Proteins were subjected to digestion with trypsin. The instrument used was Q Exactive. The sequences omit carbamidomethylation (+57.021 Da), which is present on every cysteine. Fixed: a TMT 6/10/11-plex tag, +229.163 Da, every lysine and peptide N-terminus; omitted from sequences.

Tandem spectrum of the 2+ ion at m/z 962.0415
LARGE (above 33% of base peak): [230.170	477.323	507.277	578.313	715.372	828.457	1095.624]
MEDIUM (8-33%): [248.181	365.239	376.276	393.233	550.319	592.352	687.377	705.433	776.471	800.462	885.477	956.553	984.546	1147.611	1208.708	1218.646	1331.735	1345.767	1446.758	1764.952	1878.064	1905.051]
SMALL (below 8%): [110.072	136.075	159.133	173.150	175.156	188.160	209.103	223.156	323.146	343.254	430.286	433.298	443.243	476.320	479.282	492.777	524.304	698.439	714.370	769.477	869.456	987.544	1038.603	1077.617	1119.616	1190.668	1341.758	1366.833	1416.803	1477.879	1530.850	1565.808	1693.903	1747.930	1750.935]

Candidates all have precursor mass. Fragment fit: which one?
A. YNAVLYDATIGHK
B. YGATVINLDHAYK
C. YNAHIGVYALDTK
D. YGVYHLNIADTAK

(C)

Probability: 0.99
Peak labels:
m/z 110.072: imm H
m/z 136.075: imm Y
m/z 209.103: internal-AH
m/z 230.170: whole tag
m/z 323.146: internal-NAH
m/z 365.239: a1
m/z 376.276: y1
m/z 393.233: b1
m/z 443.243: b6²⁺
m/z 477.323: y2
m/z 479.282: a2
m/z 492.777: b7²⁺
m/z 507.277: b2
m/z 550.319: a3
m/z 578.313: b3
m/z 592.352: y3
m/z 687.377: a4
m/z 705.433: y4
m/z 715.372: b4
m/z 776.471: y5
m/z 800.462: a5
m/z 828.457: b5
m/z 885.477: b6
m/z 956.553: a7
m/z 984.546: b7
m/z 1038.603: y7
m/z 1077.617: y8-H2O
m/z 1095.624: y8
m/z 1119.616: a8
m/z 1147.611: b8
m/z 1208.708: y9
m/z 1218.646: b9
m/z 1331.735: b10
m/z 1345.767: y10
m/z 1416.803: y11
m/z 1446.758: b11
m/z 1530.850: y12